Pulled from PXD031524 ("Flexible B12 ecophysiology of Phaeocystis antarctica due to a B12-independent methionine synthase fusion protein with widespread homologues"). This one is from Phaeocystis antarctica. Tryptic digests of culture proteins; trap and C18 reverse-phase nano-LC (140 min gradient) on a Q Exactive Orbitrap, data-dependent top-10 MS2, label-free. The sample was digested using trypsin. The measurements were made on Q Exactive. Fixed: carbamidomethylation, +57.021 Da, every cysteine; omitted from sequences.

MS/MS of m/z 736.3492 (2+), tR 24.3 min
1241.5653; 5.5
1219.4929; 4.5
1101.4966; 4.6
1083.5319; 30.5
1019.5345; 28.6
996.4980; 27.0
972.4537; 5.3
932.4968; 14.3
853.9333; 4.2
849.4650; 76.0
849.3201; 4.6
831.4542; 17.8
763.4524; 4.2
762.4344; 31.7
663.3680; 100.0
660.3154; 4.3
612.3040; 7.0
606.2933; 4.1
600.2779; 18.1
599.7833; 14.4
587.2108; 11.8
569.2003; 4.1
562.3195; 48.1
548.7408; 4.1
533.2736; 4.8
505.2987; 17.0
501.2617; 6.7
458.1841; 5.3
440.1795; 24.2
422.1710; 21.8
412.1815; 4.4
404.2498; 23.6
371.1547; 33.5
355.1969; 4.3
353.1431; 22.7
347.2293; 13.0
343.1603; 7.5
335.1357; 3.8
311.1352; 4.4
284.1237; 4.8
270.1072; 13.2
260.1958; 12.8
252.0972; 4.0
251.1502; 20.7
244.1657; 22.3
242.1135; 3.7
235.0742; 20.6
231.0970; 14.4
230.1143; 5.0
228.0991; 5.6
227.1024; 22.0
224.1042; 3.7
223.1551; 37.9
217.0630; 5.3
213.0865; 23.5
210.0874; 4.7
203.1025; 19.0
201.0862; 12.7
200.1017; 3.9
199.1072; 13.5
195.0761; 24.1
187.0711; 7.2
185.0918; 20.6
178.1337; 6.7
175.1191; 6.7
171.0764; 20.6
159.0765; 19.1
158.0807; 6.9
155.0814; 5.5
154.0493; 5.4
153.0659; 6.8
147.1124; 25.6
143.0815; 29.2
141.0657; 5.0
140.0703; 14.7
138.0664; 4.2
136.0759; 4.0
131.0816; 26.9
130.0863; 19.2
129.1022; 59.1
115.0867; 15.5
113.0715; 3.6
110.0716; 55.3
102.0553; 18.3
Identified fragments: y1 +K at 147.1124; y2 +L at 260.1958; y3 +S at 347.2293; y4 +G at 404.2498; y5 +T at 505.2987; y6 +G at 562.3195; y7 +T at 663.3680; y8 +V at 762.4344; y9 +S at 849.4650; y10 +M(+15.99) at 996.4980; y11 +S at 1083.5319; b2 +ET at 231.0970; y1-H2O at 129.1022; y1-NH3 at 130.0863; y9-H2O at 831.4542; y10-CH4SO at 932.4968; y11-CH4SO at 1019.5345; y13-H2O^2 at 612.3040; b2-H2O at 213.0865; b3-H2O at 270.1072; b4-H2O at 371.1547; b5-H2O at 458.1841; a1 at 102.0553; a2 at 203.1025; internal TG-CO at 131.0816; internal TG-H2O at 141.0657; internal TG at 159.0765; internal SM(+15.99)-H2O at 217.0630; internal SM(+15.99) at 235.0742
Proposed peptides:
  ETGTSM(+15.99)SVTGTGSLK (near certain)
Chemical formula: C58H102N16O26S | Theoretical neutral mass: 1470.6872 Da | Mass error: -2.3 ppm | Matched intensity: 56% | Bond coverage: 12 of 14 | From protein: HMG box domain-containing protein (PANT1444_LOCUS6979, A0A7S0EED3) | Position in protein: 130-144 | Taxon: Phaeocystis antarctica | Neutral mass: 1470.684 Da | Residues the ladder does not order: E1-T2, G3-T4